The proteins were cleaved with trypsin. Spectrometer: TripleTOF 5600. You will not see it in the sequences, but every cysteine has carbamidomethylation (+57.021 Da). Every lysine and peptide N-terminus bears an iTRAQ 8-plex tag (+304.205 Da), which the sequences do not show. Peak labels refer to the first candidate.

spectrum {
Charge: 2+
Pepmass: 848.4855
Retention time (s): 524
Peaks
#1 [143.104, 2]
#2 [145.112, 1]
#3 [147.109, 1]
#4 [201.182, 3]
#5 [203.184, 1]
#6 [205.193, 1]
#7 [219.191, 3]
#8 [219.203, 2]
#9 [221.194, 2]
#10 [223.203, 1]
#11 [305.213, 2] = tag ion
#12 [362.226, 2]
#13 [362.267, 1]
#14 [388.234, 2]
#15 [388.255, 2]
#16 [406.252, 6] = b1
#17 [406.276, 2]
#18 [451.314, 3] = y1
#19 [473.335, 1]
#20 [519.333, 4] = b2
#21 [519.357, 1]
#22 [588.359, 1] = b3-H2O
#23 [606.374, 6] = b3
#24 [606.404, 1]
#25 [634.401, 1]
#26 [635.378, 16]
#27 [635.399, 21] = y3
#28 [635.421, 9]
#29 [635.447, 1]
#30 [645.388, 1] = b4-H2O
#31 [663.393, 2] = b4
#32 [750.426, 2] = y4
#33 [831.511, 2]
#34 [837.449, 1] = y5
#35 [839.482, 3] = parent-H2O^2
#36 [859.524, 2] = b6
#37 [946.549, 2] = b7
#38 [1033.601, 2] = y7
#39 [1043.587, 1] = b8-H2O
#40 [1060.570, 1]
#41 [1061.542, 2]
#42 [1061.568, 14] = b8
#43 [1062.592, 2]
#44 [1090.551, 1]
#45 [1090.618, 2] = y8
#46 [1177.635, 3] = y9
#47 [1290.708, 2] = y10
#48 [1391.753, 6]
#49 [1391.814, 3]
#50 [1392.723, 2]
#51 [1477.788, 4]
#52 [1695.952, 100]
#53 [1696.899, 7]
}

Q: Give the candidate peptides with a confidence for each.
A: TISGPVSDPSK
Chance of being right: 0.95

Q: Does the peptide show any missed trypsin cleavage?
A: Count: 0.

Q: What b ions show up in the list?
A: b1, b2, b3, b4, b6, b7 and b8.